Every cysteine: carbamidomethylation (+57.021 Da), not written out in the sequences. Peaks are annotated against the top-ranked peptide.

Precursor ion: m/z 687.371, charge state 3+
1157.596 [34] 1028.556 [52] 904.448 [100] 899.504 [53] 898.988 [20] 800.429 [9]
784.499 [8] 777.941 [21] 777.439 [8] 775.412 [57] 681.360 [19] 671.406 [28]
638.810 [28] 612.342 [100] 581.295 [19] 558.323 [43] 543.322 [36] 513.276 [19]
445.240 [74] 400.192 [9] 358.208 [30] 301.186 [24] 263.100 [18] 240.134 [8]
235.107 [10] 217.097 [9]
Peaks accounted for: {"301.186": "y3 +PGK", "358.208": "y4 +G", "445.240": "y5 +S", "558.323": "y6 +I", "671.406": "y7 +L", "784.499": "y8 +L", "899.504": "y9 +D", "1028.556": "y10 +E", "400.192": "b3 +RQD", "513.276": "b4 +L", "612.342": "b5 +V", "775.412": "b6 +Y", "904.448": "b7 +E", "581.295": "b9^2+ +KE", "638.810": "b10^2+ +D", "681.360": "precursor-H2O^3+"}
Hits:
1. RQDLVYEKEDLLISGPGK, probability 99%
Chemical formula: C91H150N24O30
Monoisotopic mass: 2059.0950 Da
Intensity explained: 79%
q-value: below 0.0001
From protein: NADH-quinone oxidoreductase subunit I (nuoI, Q88FH0)
Protein's organism: Pseudomonas putida
Observed mass: 2059.091 Da
Residues whose order the peaks leave open: R1-D3, P16-K18

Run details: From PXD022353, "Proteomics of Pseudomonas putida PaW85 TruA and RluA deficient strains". The biological source of the sample is Pseudomonas putida KT2440. Sample conditions: strain: PaW85 (KT2440 isogenic); material: whole cells; genotype: wild type; medium: M9 glucose + casamino acids; time: mid-log phase. Proteolysis: trypsin. Instrument: LTQ Orbitrap XL.